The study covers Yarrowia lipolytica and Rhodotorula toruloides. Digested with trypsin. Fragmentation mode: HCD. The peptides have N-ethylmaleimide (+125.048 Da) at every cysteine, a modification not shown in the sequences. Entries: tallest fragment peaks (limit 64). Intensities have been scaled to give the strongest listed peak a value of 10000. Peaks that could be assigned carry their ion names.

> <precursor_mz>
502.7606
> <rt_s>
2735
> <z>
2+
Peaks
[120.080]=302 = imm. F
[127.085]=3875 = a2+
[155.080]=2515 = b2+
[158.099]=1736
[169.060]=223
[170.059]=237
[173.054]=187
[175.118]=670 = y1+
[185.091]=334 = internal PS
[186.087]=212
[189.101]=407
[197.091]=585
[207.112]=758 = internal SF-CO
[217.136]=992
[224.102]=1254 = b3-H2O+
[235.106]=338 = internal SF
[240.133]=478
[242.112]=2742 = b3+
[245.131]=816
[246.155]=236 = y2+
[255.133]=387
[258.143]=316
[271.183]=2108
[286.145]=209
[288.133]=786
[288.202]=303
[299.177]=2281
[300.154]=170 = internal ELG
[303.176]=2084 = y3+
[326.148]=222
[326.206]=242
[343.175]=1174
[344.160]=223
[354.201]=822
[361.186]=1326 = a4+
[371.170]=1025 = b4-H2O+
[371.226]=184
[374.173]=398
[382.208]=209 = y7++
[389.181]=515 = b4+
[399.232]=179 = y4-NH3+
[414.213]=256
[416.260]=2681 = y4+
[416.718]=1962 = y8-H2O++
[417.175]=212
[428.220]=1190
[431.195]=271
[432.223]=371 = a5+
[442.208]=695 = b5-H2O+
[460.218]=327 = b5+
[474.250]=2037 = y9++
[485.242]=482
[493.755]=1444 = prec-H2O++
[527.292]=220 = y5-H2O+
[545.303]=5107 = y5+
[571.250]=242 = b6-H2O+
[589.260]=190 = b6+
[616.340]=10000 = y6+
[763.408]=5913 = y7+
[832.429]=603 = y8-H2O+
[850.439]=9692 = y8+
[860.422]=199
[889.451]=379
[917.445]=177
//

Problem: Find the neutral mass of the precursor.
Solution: 1003.507 Da, where the mass equals 2 times (m/z − 1.00728).

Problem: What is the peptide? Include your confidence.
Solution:
- GPSFAELGAR 99%

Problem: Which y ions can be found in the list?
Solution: y1, y2, y3, y4, y5, y6, y7, y8 and y9.

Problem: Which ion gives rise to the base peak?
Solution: The peak at m/z 616.340 belongs to y6+, i.e. the last 6 residues (AELGAR), charge 1+.

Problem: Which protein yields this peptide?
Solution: Prohibitin (AAT19DRAFT_9801, A0A2T0A100, Rhodotorula toruloides), residues 5 to 14; number of other genes with the same peptide: 2.